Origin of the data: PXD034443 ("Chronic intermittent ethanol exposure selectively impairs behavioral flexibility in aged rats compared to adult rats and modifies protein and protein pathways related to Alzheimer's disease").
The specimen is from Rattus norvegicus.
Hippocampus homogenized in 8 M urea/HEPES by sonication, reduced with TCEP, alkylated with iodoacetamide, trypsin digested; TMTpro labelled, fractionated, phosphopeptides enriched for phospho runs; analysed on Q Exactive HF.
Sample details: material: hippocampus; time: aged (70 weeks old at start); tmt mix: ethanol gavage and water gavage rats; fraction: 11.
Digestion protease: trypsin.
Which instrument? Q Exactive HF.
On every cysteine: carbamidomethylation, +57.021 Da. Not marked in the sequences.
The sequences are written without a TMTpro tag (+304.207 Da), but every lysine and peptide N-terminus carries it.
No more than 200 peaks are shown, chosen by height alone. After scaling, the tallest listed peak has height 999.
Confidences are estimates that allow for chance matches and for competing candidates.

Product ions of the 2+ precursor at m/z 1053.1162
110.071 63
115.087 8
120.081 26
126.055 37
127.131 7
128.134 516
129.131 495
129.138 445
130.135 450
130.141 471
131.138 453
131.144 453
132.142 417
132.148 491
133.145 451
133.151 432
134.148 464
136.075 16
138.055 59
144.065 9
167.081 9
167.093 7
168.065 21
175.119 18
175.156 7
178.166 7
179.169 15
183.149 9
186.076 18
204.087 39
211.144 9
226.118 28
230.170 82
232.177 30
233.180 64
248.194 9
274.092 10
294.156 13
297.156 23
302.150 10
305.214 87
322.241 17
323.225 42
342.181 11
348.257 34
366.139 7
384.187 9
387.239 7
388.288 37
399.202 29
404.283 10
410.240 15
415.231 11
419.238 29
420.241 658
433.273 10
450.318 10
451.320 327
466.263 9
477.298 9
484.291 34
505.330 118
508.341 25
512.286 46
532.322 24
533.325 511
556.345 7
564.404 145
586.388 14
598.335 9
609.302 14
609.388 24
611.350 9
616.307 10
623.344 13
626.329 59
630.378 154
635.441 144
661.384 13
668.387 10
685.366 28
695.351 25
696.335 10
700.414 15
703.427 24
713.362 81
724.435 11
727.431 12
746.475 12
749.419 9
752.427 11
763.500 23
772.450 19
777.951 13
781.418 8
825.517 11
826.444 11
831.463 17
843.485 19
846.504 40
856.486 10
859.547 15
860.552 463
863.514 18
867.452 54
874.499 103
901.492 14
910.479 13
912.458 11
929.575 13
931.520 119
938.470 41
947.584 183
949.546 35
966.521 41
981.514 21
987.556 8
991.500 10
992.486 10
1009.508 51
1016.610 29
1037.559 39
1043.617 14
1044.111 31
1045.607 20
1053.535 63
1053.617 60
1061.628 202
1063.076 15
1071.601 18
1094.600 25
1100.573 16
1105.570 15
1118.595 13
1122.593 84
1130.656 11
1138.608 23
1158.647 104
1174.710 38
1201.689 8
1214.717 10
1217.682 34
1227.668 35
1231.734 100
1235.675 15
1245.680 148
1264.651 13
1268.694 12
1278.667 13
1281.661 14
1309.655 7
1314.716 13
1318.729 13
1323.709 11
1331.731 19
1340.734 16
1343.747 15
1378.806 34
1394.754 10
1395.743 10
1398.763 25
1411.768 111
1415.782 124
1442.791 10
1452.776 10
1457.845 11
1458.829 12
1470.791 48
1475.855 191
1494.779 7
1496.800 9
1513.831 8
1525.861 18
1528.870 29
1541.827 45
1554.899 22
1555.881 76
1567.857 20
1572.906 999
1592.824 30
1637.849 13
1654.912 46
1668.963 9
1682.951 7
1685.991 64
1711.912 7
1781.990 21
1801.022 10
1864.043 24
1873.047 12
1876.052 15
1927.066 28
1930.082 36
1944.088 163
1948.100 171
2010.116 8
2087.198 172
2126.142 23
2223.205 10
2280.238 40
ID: DLPPFGINSPQALK
Estimated probability: 99%
Mods: only the fixed ones
Molecular formula: C85[13C]14H159N19[15N]4O26
Calculated mass: 2104.2178 Da
Precursor mass error: +0.0 ppm
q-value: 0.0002
From protein: Rap guanine nucleotide exchange factor 2 (Rapgef2, F1M386)
Location: 1071-1084
Precursor neutral mass: 2104.218 Da
What each peak is: 1572.91 y(12), 420.24 b(1), 128.13 reporter ion, 533.33 b(2), 129.13 reporter ion, 132.15 reporter ion, 130.14 reporter ion, 134.15 reporter ion, 860.55 y(5), 131.14 reporter ion, 131.14 reporter ion, 133.15 reporter ion, 130.14 reporter ion, 129.14 reporter ion, 133.15 reporter ion, 132.14 reporter ion, 451.32 y(1), 1061.63 y(7), 1475.86 y(11), 947.58 y(6), 630.38 b(3), 1245.68 b(9), 564.40 y(2), 635.44 y(3), 931.52 b(6), 505.33 a(2), 1158.65 b(8), 874.50 b(5), 1231.73 y(9), 305.21 tag ion, 1555.88 y(12)-NH3, 1685.99 y(13), 626.33 int. PPFGIN, 1470.79 b(11), 512.29 int. PPFGI, 1654.91 b(13), 1541.83 b(12), 846.50 a(5), 1174.71 y(8), 1227.67 b(9)-H2O, 1217.68 a(9), 1378.81 y(10), 1044.11 parent-H2O 2+, 399.20 int. PPFG, 226.12 int. PQ, 120.08 imm. F, 297.16 int. PQA, 763.50 y(4), 1554.90 y(12)-H2O, 410.24 int. PQAL, 1043.62 y(7)-H2O, 777.95 y(12)-H2O 2+, 929.58 y(6)-H2O, 727.43 b(4), 1458.83 y(11)-NH3, 746.48 y(4)-NH3, 342.18 int. PPF, 1130.66 a(8), 415.23 int. PFGI, 1457.85 y(11)-H2O, 1452.78 b(11)-H2O, 856.49 b(5)-H2O, 302.15 int. PFG, 1442.79 a(11), 1214.72 y(9)-NH3, 616.31 int. PFGINS, 183.15 int. LP-CO, 384.19 int. SPQA, 1668.96 y(13)-NH3, 211.14 int. LP, 1513.83 a(12), 127.13 reporter ion